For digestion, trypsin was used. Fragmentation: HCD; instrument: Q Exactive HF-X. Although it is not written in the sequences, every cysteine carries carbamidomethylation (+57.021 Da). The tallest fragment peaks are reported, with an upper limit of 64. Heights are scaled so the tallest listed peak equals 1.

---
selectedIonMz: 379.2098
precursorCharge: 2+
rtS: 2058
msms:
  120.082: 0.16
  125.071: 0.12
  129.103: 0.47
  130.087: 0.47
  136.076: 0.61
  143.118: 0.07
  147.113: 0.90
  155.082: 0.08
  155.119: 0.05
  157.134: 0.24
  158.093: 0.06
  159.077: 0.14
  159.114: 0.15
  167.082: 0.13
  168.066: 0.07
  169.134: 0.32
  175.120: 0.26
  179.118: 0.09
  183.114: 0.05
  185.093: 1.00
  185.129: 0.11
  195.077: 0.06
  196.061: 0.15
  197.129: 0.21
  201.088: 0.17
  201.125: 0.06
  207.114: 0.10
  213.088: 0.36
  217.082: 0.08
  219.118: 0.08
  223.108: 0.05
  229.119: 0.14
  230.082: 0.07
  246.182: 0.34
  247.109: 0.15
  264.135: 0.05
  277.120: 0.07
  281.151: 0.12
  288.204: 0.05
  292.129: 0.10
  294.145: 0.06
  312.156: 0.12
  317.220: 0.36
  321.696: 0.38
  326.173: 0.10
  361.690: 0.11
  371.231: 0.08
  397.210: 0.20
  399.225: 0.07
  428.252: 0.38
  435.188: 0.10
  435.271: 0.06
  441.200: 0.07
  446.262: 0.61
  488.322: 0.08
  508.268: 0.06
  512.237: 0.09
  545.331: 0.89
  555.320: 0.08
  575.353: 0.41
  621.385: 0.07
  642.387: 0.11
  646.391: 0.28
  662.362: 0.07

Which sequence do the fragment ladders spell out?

The neutral mass calculated from the precursor m/z 379.2098 and charge 2+ is 756.405 Da.

In the y series, reading runs from the C-terminus and begins at water plus a proton (19.018):
y1 147.113: +128.095 = K
y2 246.182: +99.069 = V
y3 317.220: +71.038 = A
y4 446.262: +129.042 = E
y5 545.331: +99.069 = V
y6 642.387: +97.056 = P
Spacing between the final y ion and MH+: 115.03 = D

b ions, from the N-terminus, starting at a proton (1.007):
b2 213.088: +212.081 = a gap (could be D + P, in either order)
b3 312.156: +99.068 = V
b4 441.200: +129.044 = E
b5 512.237: +71.037 = A
Interval from the last b ion to the full peptide (MH+ less H2O): 227.16 = a gap (could be K + V, in either order)

Match: DPVEAVK, calculated mass 756.402 Da.

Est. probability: 0.99
Matched peaks:
185.093 a2
147.113 y1
545.331 y5
446.262 y4
129.103 y1-H2O
130.087 y1-NH3
321.696 y6++
428.252 y4-H2O
213.088 b2
317.220 y3
246.182 y2
169.134 int(PV-CO)
197.129 int(PV)
397.210 int(PVEA)
201.088 int(EA)
229.119 int(VE)
312.156 b3
642.387 y6
326.173 int(PVE)
512.237 b5
441.200 b4
399.225 int(VEAV)
195.077 b2-H2O
201.125 int(VE-CO)
294.145 b3-H2O